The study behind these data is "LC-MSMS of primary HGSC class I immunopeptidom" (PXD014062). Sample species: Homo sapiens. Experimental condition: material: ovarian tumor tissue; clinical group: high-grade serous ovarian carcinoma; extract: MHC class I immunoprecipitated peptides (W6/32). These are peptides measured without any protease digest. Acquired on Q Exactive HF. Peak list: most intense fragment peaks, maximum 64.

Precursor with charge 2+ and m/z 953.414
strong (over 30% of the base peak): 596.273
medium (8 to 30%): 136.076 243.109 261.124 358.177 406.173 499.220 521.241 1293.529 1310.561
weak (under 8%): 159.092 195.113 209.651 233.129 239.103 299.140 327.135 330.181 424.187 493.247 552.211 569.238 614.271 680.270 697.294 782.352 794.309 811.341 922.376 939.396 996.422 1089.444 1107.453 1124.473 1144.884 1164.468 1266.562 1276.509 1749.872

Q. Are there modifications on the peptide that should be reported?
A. No, none to report.

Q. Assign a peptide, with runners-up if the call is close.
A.
1. NQYYQNQGQWPPYYG, 0.99

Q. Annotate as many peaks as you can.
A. Imm-Y 136.08; Imm-W 159.09; int(PP) 195.11; int(PY-CO) 233.13; y2 239.10; b2 243.11; int(PY) 261.12; int(YY-CO) 299.14; int(YY) 327.14; int(PPY) 358.18; b3 406.17; int(PYY) 424.19; y4 499.22; int(PPYY) 521.24; b4-NH3 552.21; b4 569.24; y5 596.27; b5-NH3 680.27; b5 697.29; y6 782.35; b6-NH3 794.31; b6 811.34; b7-NH3 922.38; b7 939.40; b8 996.42; b9-NH3 1107.45; b9 1124.47; b10-NH3 1293.53; b10 1310.56

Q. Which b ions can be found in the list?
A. b2, b3, b4, b5, b6, b7, b8, b9 and b10.

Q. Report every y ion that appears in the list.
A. y2, y4, y5 and y6.

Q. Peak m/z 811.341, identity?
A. Ion b6 is the peak at m/z 811.341: the first 6 residues (NQYYQN), charge 1+.